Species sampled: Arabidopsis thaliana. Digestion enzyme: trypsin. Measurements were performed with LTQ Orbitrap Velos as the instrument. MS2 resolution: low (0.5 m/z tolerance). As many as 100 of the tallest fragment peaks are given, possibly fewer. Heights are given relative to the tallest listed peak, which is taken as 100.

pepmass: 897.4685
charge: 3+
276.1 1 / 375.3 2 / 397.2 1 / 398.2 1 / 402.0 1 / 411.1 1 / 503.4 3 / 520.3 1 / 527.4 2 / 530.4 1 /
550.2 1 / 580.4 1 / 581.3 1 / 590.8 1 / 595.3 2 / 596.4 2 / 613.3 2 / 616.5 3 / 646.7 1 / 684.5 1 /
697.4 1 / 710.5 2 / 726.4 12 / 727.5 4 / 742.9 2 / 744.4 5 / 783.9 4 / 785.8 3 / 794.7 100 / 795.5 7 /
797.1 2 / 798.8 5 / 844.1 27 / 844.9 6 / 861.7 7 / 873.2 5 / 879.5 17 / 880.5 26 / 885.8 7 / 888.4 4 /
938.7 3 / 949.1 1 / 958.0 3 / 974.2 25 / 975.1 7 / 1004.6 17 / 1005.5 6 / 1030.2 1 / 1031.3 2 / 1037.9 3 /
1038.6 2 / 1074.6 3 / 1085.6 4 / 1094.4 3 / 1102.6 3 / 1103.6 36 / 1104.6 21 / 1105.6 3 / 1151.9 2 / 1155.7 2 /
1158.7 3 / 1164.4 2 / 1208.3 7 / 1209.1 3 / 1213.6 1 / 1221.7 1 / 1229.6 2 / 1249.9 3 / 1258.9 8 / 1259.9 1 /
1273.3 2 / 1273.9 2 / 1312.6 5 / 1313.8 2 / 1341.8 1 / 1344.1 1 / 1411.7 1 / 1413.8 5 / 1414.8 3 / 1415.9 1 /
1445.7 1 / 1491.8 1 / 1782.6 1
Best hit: [+27.9949]-LDDGTTLFLVPPSDFLTDVLQVTR (speculative)
Precursor neutral mass: 2689.384 Da
Labelled peaks:
y4 503.4
y10++ 596.4
y5 616.5
b7-H2O 726.4
b7-H2O 13C 727.5
b7 744.4
y14++ 794.7
y15++ 844.1
b16++ 880.5
y17++ 974.2
b9 1004.6
b9 13C 1005.5
b10 1103.6
b10 13C 1104.6
b21++ 1158.7
b22++ 1208.3
b23-H2O++ 1249.9
b23++ 1258.9